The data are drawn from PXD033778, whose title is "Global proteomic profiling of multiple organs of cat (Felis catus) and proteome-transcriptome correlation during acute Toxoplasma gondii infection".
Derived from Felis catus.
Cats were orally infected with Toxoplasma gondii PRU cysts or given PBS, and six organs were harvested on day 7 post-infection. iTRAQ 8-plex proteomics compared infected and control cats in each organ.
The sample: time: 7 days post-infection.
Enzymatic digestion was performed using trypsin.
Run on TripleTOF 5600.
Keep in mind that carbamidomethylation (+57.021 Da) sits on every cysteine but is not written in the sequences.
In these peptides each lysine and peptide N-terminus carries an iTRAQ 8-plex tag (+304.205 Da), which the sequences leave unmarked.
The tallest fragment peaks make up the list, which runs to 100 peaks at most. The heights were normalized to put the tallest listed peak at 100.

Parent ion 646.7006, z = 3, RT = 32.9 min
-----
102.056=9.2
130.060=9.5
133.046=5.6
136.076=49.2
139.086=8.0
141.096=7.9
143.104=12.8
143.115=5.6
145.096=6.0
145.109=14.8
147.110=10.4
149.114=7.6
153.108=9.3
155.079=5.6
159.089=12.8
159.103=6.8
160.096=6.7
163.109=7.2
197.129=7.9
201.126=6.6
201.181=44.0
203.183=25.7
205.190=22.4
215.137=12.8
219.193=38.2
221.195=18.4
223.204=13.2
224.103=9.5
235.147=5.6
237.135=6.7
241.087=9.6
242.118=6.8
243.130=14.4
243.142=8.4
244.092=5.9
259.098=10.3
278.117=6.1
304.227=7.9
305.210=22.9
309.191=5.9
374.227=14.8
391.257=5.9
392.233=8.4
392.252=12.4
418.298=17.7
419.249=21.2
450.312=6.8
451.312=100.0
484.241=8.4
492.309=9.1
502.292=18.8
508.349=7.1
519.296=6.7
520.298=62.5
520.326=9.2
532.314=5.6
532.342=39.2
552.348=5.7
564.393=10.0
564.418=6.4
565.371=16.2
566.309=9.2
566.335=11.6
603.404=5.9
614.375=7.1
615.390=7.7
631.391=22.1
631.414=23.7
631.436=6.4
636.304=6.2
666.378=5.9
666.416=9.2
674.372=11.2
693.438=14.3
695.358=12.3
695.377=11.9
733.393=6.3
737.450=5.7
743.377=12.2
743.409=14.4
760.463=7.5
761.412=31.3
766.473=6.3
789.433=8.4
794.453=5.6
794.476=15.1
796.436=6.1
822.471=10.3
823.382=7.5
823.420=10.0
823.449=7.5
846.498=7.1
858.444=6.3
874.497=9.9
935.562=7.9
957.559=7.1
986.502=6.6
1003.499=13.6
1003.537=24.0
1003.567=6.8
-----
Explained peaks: 451.312 y1 +K; 564.393 y2 +L; 693.438 y3 +E; 822.471 y4 +E; 935.562 y5 +L; 392.252 b1 +S; 520.298 b2 +Q; 674.372 b4 +PG; 761.412 b5 +S; 874.497 b6 +L; 1003.537 b7 +E; 502.292 b2-18; 743.409 b5-18; 986.502 b7-17; 492.309 a2; 305.210 cleaved tag
Leading candidate: SQPGSLELEELK (prob. 0.99)
Elemental formula: C71[13C]14H144N20[15N]2O28; Theoretical neutral mass: 1937.0931 Da; Mass error: -6.8 ppm; Matched intensity: 28%; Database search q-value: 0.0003; Neutral mass: 1937.080 Da